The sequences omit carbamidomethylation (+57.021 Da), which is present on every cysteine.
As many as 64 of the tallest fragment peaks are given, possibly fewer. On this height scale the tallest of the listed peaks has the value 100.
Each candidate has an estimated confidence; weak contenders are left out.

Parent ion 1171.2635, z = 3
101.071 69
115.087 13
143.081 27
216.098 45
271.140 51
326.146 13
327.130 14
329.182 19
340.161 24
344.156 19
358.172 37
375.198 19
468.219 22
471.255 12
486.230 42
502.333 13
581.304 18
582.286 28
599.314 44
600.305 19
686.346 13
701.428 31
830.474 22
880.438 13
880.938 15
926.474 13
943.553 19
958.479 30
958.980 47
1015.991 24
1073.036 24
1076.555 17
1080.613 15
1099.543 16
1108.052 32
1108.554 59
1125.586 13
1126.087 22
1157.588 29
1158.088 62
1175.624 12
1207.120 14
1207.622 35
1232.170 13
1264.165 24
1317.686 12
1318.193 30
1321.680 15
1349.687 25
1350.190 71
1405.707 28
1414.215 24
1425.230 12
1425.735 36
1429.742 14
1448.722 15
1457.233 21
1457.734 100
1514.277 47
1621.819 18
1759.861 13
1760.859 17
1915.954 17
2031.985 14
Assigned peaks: 1350.190 y25^2+ 13C; 101.071 imm Q; 1158.088 y21^2+ 13C; 1108.554 y20^2+ 13C; 271.140 b3; 958.980 y17^2+ 13C; 216.098 QS internal; 599.314 b6; 486.230 b5; 358.172 b4; 1425.735 y27-64^2+ 13C; 1207.622 y22^2+ 13C; 1108.052 y20^2+; 701.428 y6; 958.479 y17^2+; 1318.193 y25-64^2+ 13C; 1157.588 y21^2+; 582.286 b6-17; 143.081 b2; 1349.687 y25^2+; 340.161 b4-18; 1015.991 y18^2+; 1126.087 y21-64^2+ 13C; 468.219 b5-18; 830.474 y7; 1457.233 y27^2+; 329.182 SQL internal; 344.156 QSQ internal; 943.553 y8; 581.304 b6-18; 1760.859 y15 13C; 1915.954 y17; 1099.543 b11; 1080.613 y9; 880.938 y15^2+ 13C; 1448.722 y27-17^2+; 1207.120 y22^2+; 1429.742 y12; 1125.586 y21-64^2+; 926.474 y17-64^2+; 502.333 y4; 686.346 b7; 326.146 QSQ-18 internal; 1759.861 y15; 115.087 a2; 880.438 y15^2+; 1317.686 y25-64^2+; 1425.230 y27-64^2+
Possible identities:
1. AAQSQLSQGDLVVAIDGVNTDTM[Oxidation]THLEAQNKIK | 0.99
PTMs: oxidation on M23
Molecular formula: C147H247N43O54S
Calculated monoisotopic mass: 3510.7624 Da
Intensity explained: 76%
Protein: LIM domain-binding protein 3 (LDB3, O75112)
Position in protein: 38-70
Organism: Homo sapiens
Residues the ladder does not order: G9-L11, A14-I15, G17-V18, N19-D21, T22-T24, A28-Q29, N30-K33

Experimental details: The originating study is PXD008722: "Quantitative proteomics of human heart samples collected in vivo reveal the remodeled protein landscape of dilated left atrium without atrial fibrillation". The sample was sourced from Homo sapiens. Conditions of this sample: material: right atrium biopsy; clinical group: mitral valve regurgitation; fraction: 6. Proteolytic enzyme: trypsin. Fragmentation by HCD; spectra measured on Q Exactive.